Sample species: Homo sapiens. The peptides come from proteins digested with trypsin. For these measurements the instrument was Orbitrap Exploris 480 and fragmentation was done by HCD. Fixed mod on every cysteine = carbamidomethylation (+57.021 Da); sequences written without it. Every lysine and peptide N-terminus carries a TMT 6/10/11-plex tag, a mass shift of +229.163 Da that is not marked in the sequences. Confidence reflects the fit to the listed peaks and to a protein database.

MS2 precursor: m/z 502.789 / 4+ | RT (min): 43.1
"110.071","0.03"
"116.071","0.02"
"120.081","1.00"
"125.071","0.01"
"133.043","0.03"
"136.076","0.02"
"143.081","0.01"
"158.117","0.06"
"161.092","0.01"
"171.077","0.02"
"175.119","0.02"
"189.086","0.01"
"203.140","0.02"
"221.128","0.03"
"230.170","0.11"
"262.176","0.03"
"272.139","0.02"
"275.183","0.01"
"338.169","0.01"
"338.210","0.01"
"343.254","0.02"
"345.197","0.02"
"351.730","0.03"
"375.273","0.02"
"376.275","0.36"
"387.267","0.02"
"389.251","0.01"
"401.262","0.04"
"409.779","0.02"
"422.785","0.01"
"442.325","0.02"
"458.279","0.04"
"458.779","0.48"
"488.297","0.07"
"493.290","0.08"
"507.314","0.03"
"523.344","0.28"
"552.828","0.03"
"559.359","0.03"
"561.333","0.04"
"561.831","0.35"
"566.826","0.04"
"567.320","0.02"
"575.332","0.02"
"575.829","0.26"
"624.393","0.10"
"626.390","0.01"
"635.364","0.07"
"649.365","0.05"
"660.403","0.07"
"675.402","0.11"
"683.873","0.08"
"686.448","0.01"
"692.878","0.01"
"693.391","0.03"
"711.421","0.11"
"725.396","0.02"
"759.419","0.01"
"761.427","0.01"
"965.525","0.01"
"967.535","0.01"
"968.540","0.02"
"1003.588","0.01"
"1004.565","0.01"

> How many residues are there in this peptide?
Number of residues: 11.

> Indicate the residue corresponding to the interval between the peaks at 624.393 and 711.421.
Between the peaks lies a gap of 87.028, matching serine (S), for which the residue mass is 87.032.

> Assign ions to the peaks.
y1 (376.275), y2 (523.344), y2^2+ (262.176), y3 (624.393), y4 (711.421), b1 (345.197), b2^2+ (351.730), b3^2+ (401.262), b4^2+ (458.779), b5 (1003.588), b6^2+ (575.829), b7^2+ (649.365), b8^2+ (692.878), b5-H2O^2+ (493.290), b6-H2O^2+ (566.826), b6-NH3^2+ (567.320), b8-H2O^2+ (683.873), p^2+ (1004.565), int ST-CO (161.092), int ST-H2O (171.077), int ST (189.086), F immonium (120.081), intact tag (230.170)

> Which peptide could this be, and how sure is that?
1. DKVN[Deamidated]SFFSTFK	almost certain, 98%

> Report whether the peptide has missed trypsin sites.
Missed cleavage count: 1; located after K2.

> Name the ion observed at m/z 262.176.
m/z 262.176 = y2^2+; the last 2 residues (FK), charge 2+.

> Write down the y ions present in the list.
y1, y2, y3 and y4.

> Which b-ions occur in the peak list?
b1, b2, b3, b4, b5, b6, b7 and b8.